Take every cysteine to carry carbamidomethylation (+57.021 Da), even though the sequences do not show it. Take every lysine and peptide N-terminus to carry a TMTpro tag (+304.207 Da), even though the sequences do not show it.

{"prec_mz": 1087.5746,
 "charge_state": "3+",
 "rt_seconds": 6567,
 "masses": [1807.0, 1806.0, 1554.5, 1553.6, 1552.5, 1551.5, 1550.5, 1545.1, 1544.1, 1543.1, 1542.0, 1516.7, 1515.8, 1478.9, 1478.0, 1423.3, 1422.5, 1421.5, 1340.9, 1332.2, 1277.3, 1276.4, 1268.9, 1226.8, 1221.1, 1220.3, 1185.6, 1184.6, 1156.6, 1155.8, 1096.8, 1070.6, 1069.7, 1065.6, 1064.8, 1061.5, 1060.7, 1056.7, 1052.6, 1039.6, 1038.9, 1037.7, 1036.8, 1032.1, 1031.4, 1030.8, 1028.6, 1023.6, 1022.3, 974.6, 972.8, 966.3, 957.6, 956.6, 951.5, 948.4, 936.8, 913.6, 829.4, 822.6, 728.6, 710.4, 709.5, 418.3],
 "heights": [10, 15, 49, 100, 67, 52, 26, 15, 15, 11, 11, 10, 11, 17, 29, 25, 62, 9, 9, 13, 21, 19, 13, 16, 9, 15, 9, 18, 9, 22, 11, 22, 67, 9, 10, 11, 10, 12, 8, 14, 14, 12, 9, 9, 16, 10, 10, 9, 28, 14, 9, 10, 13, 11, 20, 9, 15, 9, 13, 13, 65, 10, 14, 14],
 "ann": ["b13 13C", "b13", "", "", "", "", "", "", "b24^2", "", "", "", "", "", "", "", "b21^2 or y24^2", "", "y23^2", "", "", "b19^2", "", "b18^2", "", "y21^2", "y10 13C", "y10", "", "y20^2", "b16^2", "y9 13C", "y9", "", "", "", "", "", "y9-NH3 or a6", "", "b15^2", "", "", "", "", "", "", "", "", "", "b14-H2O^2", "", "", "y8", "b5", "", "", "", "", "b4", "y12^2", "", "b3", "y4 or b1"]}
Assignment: LYQLEEPLSSILDRDDIFVYEVSGR 0.99
Calculated monoisotopic mass: 3259.6937 Da | Intensity explained: 39% | Backbone bonds with an ion: 11 of 24 | Protein's organism: Homo sapiens | Neutral mass: 3259.702 Da | Order not shown by the fragments: L1-Y2, E6-D13, R14-D15, Y20-G24

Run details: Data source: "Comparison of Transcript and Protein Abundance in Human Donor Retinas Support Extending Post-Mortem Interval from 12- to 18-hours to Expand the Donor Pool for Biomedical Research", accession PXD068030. The sample analysed here came from Homo sapiens. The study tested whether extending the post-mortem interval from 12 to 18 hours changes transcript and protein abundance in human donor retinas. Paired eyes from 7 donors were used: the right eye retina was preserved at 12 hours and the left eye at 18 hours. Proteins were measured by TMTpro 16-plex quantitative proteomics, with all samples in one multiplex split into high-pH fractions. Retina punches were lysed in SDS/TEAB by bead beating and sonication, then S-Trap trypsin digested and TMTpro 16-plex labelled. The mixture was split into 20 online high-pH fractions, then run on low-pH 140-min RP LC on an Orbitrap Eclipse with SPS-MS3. Sample conditions: material: retina (macular punch inferior to fovea); mixed in multiplex: post-mortem interval 12 h and 18 h, 7 donors; fraction: high pH fraction 27% acetonitrile. The digest was prepared with trypsin. Instrument = Orbitrap Eclipse; fragmentation = CID. The fragment scans are low resolution (about ±0.5 m/z).